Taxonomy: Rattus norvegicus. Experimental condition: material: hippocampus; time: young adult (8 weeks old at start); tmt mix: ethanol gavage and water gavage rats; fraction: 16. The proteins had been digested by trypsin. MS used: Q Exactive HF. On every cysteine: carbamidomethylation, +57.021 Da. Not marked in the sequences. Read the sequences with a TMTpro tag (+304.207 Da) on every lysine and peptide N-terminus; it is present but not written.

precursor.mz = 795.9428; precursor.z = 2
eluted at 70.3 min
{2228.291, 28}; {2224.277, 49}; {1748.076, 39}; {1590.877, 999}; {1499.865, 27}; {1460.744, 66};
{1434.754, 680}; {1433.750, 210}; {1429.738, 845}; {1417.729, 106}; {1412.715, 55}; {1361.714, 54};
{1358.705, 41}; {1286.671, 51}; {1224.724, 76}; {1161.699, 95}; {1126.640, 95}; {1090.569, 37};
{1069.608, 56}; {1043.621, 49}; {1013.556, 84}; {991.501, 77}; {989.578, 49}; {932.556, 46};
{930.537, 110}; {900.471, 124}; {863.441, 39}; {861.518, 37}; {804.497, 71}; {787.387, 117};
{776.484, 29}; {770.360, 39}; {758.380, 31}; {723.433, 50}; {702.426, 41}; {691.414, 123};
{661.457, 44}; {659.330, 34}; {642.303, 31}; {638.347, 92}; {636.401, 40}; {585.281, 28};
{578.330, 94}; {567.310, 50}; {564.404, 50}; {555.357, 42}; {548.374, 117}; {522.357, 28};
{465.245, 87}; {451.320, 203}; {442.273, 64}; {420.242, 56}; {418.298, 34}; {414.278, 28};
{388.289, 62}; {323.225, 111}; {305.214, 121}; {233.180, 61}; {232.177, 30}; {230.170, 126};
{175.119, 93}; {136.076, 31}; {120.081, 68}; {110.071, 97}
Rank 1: CLIIGAGPCGLR
Estimated probability: 0.99
Precursor error: +0.3 ppm; Matched intensity: 34%; Precursor neutral mass: 1589.871 Da
Interpreted peaks:
175.12: y1
659.33: y6
787.39: y8
900.47: y9
1013.56: y10
1126.64: y11
465.25: b1
578.33: b2
691.41: b3
804.50: b4
861.52: b5
932.56: b6
989.58: b7
585.28: y5-NH3
642.30: y6-NH3
770.36: y8-NH3
1590.88: precursor
305.21: intact tag
Probably mixed in: DFAPGKPLNCIIK (3+, m/z 795.81): y1 451.32, y2 564.40, b2 567.31, b3 638.35, y7 1161.70, b6 1224.72, y10 1748.08